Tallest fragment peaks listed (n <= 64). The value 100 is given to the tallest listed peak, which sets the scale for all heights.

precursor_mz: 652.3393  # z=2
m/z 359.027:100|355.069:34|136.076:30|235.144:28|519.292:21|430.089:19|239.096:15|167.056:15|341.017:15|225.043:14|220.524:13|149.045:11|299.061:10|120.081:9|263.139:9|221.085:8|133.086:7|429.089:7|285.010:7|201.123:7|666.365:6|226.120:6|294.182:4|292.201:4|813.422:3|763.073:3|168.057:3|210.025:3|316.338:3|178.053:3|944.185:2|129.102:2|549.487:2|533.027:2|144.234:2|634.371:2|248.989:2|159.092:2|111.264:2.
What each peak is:
120.081	Imm-F
129.102	y1-H2O+
136.076	Imm-Y
235.144	a2+
263.139	b2+
294.182	y2+
519.292	y4+
666.365	y5+
813.422	y6+
Proposed sequence: YVEVFFPQFK
Certainty: very strong, 99%
Modifications: none
Theoretical neutral mass: 1302.6649 Da
Error: -0.6 ppm
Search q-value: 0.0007
Protein: Serpin B7 (SERPINB7, O75635)
Location: 271-280
Species: Homo sapiens

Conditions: Digestion protease: trypsin. Mass spectrometer: Orbitrap Fusion. The software merged each recognised isotope cluster into one peak at charge 1.